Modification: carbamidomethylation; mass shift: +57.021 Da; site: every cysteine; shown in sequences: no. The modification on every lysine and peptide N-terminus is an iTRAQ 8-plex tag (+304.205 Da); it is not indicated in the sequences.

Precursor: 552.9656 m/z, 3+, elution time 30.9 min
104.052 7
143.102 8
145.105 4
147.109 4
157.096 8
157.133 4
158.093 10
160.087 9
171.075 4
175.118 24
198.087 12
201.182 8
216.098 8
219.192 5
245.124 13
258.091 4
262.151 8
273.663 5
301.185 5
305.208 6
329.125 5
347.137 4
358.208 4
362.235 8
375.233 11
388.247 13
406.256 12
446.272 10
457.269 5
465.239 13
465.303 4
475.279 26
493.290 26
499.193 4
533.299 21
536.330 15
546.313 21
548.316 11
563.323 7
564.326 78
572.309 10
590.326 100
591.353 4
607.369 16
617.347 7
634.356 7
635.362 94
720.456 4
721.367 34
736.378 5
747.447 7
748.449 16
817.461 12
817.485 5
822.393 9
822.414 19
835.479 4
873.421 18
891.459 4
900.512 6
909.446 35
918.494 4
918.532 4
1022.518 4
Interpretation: TSAALSTMGSAISR - 0.99
Precursor error: -4.2 ppm; Matched intensity: 77%; Bond coverage: 13 of 13; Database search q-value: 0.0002; Protein: Tumor protein D54 (Tpd52l2, Q9CYZ2); Taxon: Mus musculus
Interpreted peaks:
* 104.052 = immonium M
* 158.093 = y1-NH3
* 175.118 = y1
* 198.087 = GSA-H2O internal
* 216.098 = GSA internal
* 245.124 = y2-NH3
* 262.151 = y2
* 305.208 = cleaved tag
* 347.137 = MGSA internal
* 358.208 = y3-NH3
* 375.233 = y3
* 406.256 = b1
* 446.272 = y4
* 465.303 = a2
* 475.279 = b2-H2O
* 493.290 = b2
* 533.299 = y5
* 536.330 = a3
* 546.313 = b3-H2O
* 564.326 = b3
* 572.309 = y6-H2O
* 590.326 = y6
* 607.369 = a4
* 617.347 = b4-H2O
* 635.362 = b4
* 720.456 = a5
* 721.367 = y7
* 748.449 = b5
* 817.461 = b6-H2O
* 822.414 = y8
* 835.479 = b6
* 909.446 = y9
* 918.532 = b7-H2O
* 1022.518 = y10

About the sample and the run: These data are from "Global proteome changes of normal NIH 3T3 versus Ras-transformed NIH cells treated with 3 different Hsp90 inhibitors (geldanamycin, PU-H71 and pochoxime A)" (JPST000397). Source species: Mus musculus. An isogenic pair of normal and Ras-transformed NIH-3T3 mouse fibroblasts was used to test how three chemically different Hsp90 inhibitors (geldanamycin, PU-H71, pochoxime A) change the proteome, and whether transformed cells are more sensitive. Cells were treated at IC25 doses or with DMSO for 24 h, and the eight conditions were multiplexed with iTRAQ 8-plex in three biological experiments, each fractionated before LC-MS/MS. The sample: material: cultured fibroblast cells; time: 24 h treatment; medium: DMEM with 10% fetal bovine serum; mixed in run: normal NIH-3T3 and Ras-transformed NIH-3T3 cells treated with vehicle (DMSO), geldanamycin, PU-H71 or pochoxime A. Enzyme used for proteolysis: trypsin. Measured on TripleTOF 5600.